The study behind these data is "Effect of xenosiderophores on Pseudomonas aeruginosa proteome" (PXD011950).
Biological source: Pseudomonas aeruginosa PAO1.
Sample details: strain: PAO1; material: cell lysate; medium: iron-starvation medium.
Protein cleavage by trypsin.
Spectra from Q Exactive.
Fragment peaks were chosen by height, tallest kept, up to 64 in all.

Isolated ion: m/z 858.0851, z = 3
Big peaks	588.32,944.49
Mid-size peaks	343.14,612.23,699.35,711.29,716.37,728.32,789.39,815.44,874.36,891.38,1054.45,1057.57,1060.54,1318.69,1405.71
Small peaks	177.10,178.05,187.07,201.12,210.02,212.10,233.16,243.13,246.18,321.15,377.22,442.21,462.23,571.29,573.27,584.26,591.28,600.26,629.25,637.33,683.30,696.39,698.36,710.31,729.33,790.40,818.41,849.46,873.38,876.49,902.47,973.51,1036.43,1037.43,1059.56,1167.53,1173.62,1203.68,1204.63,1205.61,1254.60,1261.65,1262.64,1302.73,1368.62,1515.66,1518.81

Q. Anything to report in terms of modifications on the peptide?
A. None to report.

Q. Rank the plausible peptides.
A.
1. QGGEQEVYYISGGFLEVQPNMVK	0.99

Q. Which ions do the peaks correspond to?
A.
ion	m/z
int. GE	187.07
int. IS	201.12
int. PN	212.10
int. LE	243.13
y2	246.18
int. PNM	343.14
y3	377.22
int. PNMV	442.21
y5-NH3	571.29
y5	588.32
b6-NH3	612.23
b6	629.25
y6-NH3	699.35
b7-H2O	710.31
b7-NH3	711.29
y6	716.37
b7	728.32
y7	815.44
b8-H2O	873.38
b8-NH3	874.36
b8	891.38
y8	944.49
b9-H2O	1036.43
b9-NH3	1037.43
b9	1054.45
y9	1057.57
b10	1167.53
y10	1204.63
y11	1261.65
y12	1318.69
b13	1368.62
y13	1405.71
b14	1515.66
y14	1518.81